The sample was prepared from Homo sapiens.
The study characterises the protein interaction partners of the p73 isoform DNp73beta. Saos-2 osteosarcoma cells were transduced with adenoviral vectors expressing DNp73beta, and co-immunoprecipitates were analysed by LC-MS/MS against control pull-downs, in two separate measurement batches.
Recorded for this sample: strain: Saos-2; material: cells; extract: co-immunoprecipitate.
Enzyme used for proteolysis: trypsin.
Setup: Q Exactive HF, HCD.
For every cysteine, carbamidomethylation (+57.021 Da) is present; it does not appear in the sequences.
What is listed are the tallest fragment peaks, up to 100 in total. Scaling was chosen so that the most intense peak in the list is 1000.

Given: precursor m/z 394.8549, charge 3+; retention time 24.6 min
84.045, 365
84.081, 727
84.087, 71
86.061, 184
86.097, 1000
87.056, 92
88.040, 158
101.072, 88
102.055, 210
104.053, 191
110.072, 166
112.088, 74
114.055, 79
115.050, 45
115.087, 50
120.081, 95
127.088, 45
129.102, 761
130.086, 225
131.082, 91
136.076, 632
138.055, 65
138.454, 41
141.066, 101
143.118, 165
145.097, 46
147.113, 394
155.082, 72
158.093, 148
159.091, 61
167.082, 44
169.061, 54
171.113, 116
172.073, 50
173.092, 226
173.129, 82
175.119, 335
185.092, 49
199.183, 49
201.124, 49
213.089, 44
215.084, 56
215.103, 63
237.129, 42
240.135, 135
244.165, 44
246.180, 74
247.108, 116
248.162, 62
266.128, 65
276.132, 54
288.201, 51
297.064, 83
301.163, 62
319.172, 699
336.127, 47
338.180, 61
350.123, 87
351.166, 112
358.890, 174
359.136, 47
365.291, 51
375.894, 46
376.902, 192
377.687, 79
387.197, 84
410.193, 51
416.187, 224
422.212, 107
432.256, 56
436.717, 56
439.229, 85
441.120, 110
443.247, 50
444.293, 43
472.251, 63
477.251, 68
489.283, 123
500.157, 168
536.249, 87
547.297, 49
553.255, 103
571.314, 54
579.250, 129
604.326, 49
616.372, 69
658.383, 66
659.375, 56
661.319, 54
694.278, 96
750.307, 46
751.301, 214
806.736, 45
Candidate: GRSDYDGIGSR (99%)
Mass error: +0.3 ppm
Matched intensity: 32%
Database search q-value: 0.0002
Protein match: ATP-dependent RNA helicase DDX3X (DDX3X, O00571)
Position in protein: 100-110
Taxon: Homo sapiens
Order taken from the database: G1-S3, G9-S10
Fragment ions:
ion	m/z
imm(L/I)	86.097
imm(D)	88.040
imm(R-NH3)	112.088
imm(Y)	136.076
y1-NH3	158.093
y1	175.119
b3	301.163
y3	319.172
b4	416.187
y4	432.256
y5-NH3	472.251
y5	489.283
b5	579.250
b6	694.278
b7	751.301